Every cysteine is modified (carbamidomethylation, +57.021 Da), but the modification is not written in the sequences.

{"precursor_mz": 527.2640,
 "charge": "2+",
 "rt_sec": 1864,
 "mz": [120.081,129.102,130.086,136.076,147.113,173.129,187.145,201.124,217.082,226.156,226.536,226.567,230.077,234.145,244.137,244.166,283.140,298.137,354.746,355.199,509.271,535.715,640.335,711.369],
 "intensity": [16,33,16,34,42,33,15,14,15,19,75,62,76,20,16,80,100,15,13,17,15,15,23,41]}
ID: DNIATTGFSK
Confidence in the match: secure
Alternatives: none
Theoretical neutral mass: 1052.5138 Da
Backbone bonds with an ion: 5 of 9
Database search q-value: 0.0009
Measured neutral mass: 1052.513 Da
Identified fragments: 230.077 [b2], 147.113 [y1], 711.369 [y7], 129.102 [y1-H2O], 640.335 [y6], 234.145 [y2], 120.081 [F immonium], 130.086 [y1-NH3]

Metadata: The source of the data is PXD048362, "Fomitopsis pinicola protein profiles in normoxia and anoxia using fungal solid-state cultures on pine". The origin of the sample is Fomitopsis pinicola. The protein sample was treated with trypsin for digestion. The mass spectrometer used for acquisition was Orbitrap Exploris 480.